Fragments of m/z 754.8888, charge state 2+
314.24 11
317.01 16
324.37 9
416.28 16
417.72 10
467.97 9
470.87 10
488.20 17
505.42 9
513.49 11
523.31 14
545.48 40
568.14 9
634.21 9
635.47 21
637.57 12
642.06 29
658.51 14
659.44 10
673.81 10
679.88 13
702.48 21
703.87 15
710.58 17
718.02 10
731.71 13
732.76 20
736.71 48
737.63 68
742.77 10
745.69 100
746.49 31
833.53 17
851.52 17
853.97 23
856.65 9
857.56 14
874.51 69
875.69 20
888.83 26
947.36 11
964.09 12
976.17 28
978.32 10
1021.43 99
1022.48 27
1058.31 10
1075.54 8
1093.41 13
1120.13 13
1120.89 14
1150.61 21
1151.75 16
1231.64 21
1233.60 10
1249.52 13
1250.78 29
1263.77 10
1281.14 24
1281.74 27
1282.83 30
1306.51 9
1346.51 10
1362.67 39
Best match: INMEFESIEGVIK (very high, 99%)
Molecular formula: C67H109N15O22S | Precursor error: +2.5 ppm | Cleavages seen: 8 of 12 | Observed mass: 1507.763 Da | Residues the ladder does not order: I1-N2, M3-E4, E6-S7, G10-V11
Marked peaks:
416.28 → y(4)
488.20 → b(4)
545.48 → y(5)
635.47 → b(5)
658.51 → y(6)
833.53 → b(7)-H2O
851.52 → b(7)
857.56 → y(8)-NH3
874.51 → y(8)
875.69 → y(8) isotope
1021.43 → y(9)
1022.48 → y(9) isotope
1075.54 → b(9)-H2O
1093.41 → b(9)
1150.61 → b(10) or y(10)
1231.64 → b(11)-H2O
1249.52 → b(11)
1263.77 → y(11)-H2O
1281.74 → y(11)
1362.67 → b(12)

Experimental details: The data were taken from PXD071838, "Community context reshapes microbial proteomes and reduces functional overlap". Seven gut bacterial species were grown in YCFA medium with wheat straw fiber or fructose as single cultures, pairwise cultures and four-member consortia to test how community partners reshape each species' proteome. Cell pellets and culture supernatants were profiled by GeLC-MS/MS or fractionated shotgun proteomics. Digest: trypsin. For these spectra the fragmentation method was CID. Fragment tolerance: 0.5 m/z.